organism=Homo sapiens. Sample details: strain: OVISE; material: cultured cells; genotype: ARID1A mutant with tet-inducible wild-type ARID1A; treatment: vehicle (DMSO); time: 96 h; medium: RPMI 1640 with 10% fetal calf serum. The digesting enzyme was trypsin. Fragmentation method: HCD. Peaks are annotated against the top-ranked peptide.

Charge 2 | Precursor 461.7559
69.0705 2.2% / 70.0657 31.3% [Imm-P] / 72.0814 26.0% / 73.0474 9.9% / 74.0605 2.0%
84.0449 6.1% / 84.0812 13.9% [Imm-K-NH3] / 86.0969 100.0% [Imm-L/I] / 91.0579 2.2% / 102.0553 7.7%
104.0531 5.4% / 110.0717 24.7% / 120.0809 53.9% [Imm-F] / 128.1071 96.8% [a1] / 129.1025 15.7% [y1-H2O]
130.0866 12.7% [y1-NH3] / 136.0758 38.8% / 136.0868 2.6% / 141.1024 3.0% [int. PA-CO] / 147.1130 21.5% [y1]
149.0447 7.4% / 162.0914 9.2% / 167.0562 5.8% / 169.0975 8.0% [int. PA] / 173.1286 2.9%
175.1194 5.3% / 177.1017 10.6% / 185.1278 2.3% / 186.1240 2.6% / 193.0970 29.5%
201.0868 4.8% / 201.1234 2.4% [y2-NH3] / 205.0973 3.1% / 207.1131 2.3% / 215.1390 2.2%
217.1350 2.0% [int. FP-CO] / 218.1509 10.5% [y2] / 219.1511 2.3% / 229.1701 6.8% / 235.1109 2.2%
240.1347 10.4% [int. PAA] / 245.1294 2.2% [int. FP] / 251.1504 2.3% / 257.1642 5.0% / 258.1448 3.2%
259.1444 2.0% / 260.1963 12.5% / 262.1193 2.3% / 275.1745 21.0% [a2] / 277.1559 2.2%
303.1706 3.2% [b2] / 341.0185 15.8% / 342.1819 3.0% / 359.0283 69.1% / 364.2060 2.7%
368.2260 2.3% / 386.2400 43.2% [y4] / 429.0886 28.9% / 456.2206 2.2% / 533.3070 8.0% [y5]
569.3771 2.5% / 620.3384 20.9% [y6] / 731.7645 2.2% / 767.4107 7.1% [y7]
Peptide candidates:
  (+42.01)-LFSFPAAK | 99%
Modified residues: acetylation on the N-terminus
Formula: C46H67N9O11
Error: +1.3 ppm
Intensity explained: 56%
Bond coverage: 6 of 7
Protein's organism: Homo sapiens
Stretches of unproven order: P5-A6